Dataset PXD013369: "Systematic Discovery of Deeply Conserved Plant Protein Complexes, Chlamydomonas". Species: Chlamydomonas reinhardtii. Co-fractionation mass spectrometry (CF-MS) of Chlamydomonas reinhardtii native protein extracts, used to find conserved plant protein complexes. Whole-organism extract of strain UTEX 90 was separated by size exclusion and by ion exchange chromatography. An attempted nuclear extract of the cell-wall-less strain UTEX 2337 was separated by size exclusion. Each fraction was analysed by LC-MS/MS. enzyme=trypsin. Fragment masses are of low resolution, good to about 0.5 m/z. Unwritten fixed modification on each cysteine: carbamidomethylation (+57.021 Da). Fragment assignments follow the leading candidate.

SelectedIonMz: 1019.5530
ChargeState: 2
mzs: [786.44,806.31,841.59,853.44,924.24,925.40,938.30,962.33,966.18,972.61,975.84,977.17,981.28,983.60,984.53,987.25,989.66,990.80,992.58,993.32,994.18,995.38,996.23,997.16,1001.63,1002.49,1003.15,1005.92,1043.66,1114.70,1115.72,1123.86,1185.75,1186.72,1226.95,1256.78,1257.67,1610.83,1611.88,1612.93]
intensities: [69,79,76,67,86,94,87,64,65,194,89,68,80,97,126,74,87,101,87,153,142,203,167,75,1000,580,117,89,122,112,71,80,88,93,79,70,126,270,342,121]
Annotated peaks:
* 1610.83 = y17
* 995.38 = b12
* 972.61 = y9
* 984.53 = y21++
* 1043.66 = y10
* 1114.70 = y11
* 1185.75 = y12
* 841.59 = y18++
* 1115.72 = y11 13C
* 1256.78 = y13
* 786.44 = y8
* 853.44 = b10
Potential peptides:
* AGVEAPADAAAAAWALATLAVK, very likely, 90%
Mods: none; Molecular formula: C92H148N24O28; Explained intensity: 25%; Cleavages seen: 9 of 21; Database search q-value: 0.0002; Protein: Uncharacterized protein (CHLRE_09g415550v5, A8J4Z4); Location: 239-260; Neutral mass: 2037.091 Da; Stretches of unproven order: G2-E4, P6-A9, A15-K22